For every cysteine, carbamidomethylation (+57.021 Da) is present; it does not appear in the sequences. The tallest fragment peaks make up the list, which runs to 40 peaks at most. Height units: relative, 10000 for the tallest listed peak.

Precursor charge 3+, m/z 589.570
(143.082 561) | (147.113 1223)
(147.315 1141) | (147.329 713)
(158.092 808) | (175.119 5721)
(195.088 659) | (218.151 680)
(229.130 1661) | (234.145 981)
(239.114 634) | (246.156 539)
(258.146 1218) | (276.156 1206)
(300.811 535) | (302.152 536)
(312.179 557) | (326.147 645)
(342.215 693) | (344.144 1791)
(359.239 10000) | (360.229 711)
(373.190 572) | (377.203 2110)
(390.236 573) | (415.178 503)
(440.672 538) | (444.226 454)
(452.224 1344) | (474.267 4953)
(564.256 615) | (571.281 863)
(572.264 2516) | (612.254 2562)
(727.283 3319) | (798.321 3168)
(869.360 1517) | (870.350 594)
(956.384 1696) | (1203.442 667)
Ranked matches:
1. STHTHSCSAADCYNR (confidence 99%)
Modified residues: only the fixed ones | Molecular formula: C68H103N25O27S2 | Calculated monoisotopic mass: 1765.6897 Da | Backbone bonds with an ion: 9 of 14 | Stretches of unproven order: S1-H3, T4-H5, S6-C7, Y13-N14
What each peak is:
mz,ion
158.092,y1-17
175.119,y1
326.147,b3
440.672,b8-18^2+
452.224,y3
564.256,b5
612.254,y4
727.283,y5
798.321,y6
869.360,y7
956.384,y8
1203.442,y10

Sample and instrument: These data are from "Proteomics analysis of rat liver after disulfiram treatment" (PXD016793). This sample is of Rattus norvegicus origin. Conditions of this sample: strain: Sprague-Dawley; material: liver; treatment: none (standard diet alone); dose: 0 mg/kg body weight; medium: standard diet; time: 12 weeks. Proteolytic enzyme: trypsin. Which instrument and fragmentation? Q Exactive and HCD.